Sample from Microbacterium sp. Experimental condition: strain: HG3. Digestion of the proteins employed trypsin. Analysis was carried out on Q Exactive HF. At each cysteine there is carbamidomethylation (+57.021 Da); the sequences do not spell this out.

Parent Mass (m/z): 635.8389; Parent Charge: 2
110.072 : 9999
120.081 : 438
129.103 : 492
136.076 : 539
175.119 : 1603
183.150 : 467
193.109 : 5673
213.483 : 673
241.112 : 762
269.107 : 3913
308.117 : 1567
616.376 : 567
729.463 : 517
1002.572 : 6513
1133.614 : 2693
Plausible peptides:
1) HMSWLASIGLR: 0.99
Mods: none; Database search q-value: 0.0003; Precursor neutral mass: 1269.663 Da; Order not fixed by the main ion series: S3-W4, A6-L10
Annotated peaks: y1+ +R 175.119, y6+ 616.376, y7+ +L 729.463, y9+ +SW 1002.572, y10+ +M 1133.614, b2+ +HM 269.107, a2+ 241.112, immonium H 110.072